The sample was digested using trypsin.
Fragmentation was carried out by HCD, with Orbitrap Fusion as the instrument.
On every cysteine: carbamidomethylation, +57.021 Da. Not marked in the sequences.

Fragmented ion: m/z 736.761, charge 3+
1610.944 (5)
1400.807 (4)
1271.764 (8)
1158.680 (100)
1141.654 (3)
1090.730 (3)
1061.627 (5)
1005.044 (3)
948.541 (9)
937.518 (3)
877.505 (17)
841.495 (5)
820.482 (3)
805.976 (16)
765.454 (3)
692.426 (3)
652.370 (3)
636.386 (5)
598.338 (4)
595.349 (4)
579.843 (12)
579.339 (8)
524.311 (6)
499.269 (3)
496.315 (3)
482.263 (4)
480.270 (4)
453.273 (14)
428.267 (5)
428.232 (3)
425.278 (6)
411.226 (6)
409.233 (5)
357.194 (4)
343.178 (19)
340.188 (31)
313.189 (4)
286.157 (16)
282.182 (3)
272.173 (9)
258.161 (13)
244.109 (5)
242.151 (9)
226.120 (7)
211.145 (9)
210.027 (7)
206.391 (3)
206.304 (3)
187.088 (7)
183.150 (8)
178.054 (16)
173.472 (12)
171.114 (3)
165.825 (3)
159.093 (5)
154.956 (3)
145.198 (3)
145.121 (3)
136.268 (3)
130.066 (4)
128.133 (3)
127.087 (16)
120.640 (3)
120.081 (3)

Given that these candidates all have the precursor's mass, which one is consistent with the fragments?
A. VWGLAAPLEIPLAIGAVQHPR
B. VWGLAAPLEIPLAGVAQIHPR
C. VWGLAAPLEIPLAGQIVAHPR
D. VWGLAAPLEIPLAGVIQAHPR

Selected: C, VWGLAAPLEIPLAGQIVAHPR. Totals of matched b and y ions: 17 for A, 18 for B, 21 for C and 19 for D.

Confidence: confident, 99%
Peak assignments: 272.173 [y(2)], 409.233 [y(3)], 480.270 [y(4)], 579.339 [y(5)], 692.426 [y(6)], 820.482 [y(7)], 877.505 [y(8)], 948.541 [y(9)], 1061.627 [y(10)], 1158.680 [y(11)], 579.843 [y(11)++], 1271.764 [y(12)], 636.386 [y(12)++], 1400.807 [y(13)], 1610.944 [y(15)], 805.976 [y(15)++], 841.495 [y(16)++], 286.157 [b(2)], 343.178 [b(3)], 598.338 [b(6)], 937.518 [b(9)], 1141.654 [y(11)-NH3], 258.161 [a(2)], 171.114 [GL internal], 183.150 [PL-CO internal], 211.145 [PL internal], 242.151 [QI internal], 244.109 [WG internal], 282.182 [APL internal], 313.189 [GLAA internal], 340.188 [PLE internal], 357.194 [WGL internal], 411.226 [APLE internal], 428.232 [WGLA internal], 453.273 [PLEI internal], 159.093 [W immonium]